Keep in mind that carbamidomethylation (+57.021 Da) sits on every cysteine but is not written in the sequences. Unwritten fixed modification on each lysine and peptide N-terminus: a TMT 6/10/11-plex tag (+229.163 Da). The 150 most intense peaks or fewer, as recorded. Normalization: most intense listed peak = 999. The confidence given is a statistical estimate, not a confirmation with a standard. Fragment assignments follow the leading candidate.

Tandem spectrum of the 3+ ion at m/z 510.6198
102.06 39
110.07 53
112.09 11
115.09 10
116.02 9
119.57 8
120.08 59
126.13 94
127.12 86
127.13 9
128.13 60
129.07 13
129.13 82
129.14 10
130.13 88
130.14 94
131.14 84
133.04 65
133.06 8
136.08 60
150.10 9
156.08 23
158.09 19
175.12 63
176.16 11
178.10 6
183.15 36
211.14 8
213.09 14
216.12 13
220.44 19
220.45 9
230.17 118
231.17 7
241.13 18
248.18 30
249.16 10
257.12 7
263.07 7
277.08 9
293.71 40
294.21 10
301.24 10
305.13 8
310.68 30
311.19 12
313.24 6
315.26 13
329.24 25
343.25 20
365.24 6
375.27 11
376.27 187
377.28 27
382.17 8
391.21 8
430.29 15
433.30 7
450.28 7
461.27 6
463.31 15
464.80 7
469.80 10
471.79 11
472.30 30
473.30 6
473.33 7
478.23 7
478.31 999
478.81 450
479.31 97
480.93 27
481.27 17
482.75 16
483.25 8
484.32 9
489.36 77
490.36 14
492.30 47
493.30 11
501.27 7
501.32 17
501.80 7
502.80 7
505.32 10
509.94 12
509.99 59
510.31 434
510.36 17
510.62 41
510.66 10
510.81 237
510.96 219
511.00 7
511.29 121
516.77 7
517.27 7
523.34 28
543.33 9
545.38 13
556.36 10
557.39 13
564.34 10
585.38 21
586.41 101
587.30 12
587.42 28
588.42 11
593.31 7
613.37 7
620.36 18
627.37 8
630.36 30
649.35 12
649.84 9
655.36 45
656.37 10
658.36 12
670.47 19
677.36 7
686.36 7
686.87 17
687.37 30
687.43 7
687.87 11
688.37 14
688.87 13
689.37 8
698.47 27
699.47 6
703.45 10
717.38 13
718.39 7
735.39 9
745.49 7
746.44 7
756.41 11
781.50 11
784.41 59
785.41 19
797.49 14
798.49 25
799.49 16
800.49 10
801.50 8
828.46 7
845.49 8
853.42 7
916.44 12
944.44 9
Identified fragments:
ion	m/z
y1	376.27
y2	489.36
y3	586.41
y3 2+	293.71
y4	746.44
b1	329.24
b2	492.30
b3	655.36
b4	784.41
b5	944.44
a1	301.24
a3	627.37
a4	756.41
a5	916.44
precursor 3+	510.62
imm E	102.06
imm C(cam)	133.04
imm Y	136.08
whole tag	230.17
tag reporter	126.13
tag reporter	127.12
tag reporter	127.13
tag reporter	128.13
tag reporter	129.13
tag reporter	129.14
tag reporter	130.13
tag reporter	130.14
tag reporter	131.14
whole tag iso1	231.17
y3 2+ iso1	294.21
y1 iso1	377.28
y2 iso1	490.36
b2 iso1	493.30
y3 iso1	587.42
y3 iso2	588.42
b3 iso1	656.37
b4 iso1	785.41
Rank 1: VYYECPIK, 0.99
Modified residues: only the fixed ones
Formula: C66[13C]8H114N12[15N]2O18S
Calculated mass: 1528.8365 Da
Error: +0.7 ppm
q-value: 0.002

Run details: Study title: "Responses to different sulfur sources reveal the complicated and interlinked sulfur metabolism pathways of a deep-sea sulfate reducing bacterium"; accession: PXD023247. The analysed material came from Oceanidesulfovibrio marinus. The sample: run type: fraction series; strain: CS1; material: cells. Proteolysis: trypsin. Instrument: Q Exactive Plus (fragmentation by HCD).